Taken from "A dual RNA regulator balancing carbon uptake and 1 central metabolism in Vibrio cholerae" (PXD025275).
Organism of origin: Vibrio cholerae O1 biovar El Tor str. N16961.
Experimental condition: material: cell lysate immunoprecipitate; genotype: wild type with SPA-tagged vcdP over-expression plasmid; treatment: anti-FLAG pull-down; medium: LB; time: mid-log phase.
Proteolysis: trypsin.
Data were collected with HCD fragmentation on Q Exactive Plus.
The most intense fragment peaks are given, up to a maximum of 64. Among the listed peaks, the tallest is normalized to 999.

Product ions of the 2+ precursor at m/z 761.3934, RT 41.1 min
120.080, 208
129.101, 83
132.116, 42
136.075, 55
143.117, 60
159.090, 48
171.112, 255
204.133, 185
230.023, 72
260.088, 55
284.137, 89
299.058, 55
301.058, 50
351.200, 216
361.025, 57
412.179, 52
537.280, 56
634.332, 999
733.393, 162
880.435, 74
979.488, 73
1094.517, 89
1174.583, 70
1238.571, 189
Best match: IGLGSDVM[+15.9949]VPWFGK
Confidence in the match: 0.99
PTMs: oxidation on M8; Elemental formula: C71H108N16O19S; Mass error: +1.6 ppm; Backbone bonds with an ion: 10 of 13; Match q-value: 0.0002; Source protein: Outer membrane protein OmpK (VC_2305, Q9KPR1); Location: 173-186; Protein's organism: Vibrio cholerae; Measured neutral mass: 1520.772 Da
Peaks accounted for:
ion	m/z
immonium F	120.080
y1-H2O	129.101
a2	143.117
immonium W	159.090
b2	171.112
y2	204.133
internal GSD	260.088
internal PW	284.137
y3	351.200
y4	537.280
y5	634.332
y6	733.393
y7	880.435
y8	979.488
y9	1094.517
y11-CH4SO	1174.583
y11	1238.571